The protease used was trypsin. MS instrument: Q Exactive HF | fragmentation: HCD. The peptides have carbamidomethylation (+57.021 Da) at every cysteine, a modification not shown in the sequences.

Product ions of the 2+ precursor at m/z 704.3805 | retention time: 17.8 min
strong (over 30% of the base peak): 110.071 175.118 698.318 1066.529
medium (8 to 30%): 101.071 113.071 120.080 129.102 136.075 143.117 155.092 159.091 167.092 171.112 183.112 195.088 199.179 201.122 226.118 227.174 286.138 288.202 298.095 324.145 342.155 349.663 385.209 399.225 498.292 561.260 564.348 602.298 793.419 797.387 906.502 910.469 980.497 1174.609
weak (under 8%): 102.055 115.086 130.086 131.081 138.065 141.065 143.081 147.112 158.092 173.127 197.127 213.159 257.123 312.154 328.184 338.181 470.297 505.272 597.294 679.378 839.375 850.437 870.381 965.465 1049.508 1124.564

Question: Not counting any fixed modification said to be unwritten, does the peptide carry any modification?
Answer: No modifications to list.

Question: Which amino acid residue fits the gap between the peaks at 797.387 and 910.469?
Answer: The step is 113.082; leucine or isoleucine (L/I) has residue mass 113.084 and matches it.

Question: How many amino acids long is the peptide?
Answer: Length: 13 residues.

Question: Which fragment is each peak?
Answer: Imm-E = 102.055 | Imm-H = 110.071 | a2 = 143.117 | y1-NH3 = 158.092 | b2 = 171.112 | y1 = 175.118 | internal GLD = 286.138 | internal LDV = 328.184 | y6++ = 349.663 | internal GLDV = 385.209 | b4 = 399.225 | a5 = 470.297 | b5 = 498.292 | y9++ = 505.272 | y5 = 561.260 | y6 = 698.318 | y7 = 797.387 | y8 = 910.469 | y10 = 1124.564

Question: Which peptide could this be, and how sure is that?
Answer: LGLDVLVHGEAER 99%

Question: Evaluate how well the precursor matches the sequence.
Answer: The m/z should be 704.3832 in theory, so the error is -3.8 ppm.

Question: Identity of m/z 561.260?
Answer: The m/z 561.260 peak is y5, meaning the last 5 residues (GEAER), charge 1+.

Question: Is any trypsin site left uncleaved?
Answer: Zero missed sites.

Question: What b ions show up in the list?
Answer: b2, b4 and b5.